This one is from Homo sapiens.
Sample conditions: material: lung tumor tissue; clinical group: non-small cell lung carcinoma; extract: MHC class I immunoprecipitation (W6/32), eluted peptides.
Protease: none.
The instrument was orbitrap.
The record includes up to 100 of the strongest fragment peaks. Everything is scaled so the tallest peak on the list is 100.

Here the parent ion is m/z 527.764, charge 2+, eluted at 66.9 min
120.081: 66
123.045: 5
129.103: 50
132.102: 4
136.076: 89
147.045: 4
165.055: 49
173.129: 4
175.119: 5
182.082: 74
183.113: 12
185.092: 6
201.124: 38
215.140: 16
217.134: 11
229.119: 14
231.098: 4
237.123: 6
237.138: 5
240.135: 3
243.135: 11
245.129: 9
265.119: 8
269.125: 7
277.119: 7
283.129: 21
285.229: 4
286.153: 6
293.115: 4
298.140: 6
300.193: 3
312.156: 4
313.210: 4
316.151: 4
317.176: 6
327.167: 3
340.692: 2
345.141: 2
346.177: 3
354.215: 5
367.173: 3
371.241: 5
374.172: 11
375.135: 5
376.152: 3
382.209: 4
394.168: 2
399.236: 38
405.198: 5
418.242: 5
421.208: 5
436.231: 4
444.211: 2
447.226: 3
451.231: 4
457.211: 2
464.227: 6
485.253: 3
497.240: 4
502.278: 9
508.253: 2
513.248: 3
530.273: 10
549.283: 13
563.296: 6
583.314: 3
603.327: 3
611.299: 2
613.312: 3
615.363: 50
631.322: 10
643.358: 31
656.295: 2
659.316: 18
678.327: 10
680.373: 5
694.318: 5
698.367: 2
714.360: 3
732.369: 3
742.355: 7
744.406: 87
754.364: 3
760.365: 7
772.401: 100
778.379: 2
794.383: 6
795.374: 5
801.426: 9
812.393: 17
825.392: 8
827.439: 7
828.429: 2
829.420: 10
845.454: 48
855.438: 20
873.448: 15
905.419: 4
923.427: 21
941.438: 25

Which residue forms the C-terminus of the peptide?
Tyrosine (Y)

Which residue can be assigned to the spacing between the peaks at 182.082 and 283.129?
They sit 101.047 apart, and that matches threonine (T) (residue mass 101.048).

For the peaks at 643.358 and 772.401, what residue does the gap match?
The peaks are 129.043 apart, matching glutamate (E) with residue mass 129.043.

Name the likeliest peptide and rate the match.
IERPFETY (prob. 99%)

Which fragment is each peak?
[(772.401, "b6"), (136.076, "imm(Y)"), (744.406, "a6"), (182.082, "y1"), (120.081, "imm(F)"), (615.363, "a5"), (845.454, "a7"), (399.236, "b3"), (643.358, "b5"), (941.438, "y7"), (283.129, "y2"), (923.427, "y7-H2O"), (855.438, "b7-H2O"), (812.393, "y6"), (215.140, "a2"), (873.448, "b7"), (374.172, "int. PFE"), (217.134, "int. PF-CO"), (243.135, "b2"), (530.273, "int. ERPF"), (245.129, "int. PF"), (265.119, "y2-H2O"), (277.119, "int. FE"), (794.383, "y6-H2O"), (286.153, "int. ER"), (795.374, "y6-NH3"), (371.241, "a3"), (231.098, "int. ET"), (382.209, "b3-NH3"), (240.135, "b4-NH3 2+"), (656.295, "y5")]

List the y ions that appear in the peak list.
y1, y2, y5, y6 and y7.

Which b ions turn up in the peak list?
b2, b3, b5, b6 and b7.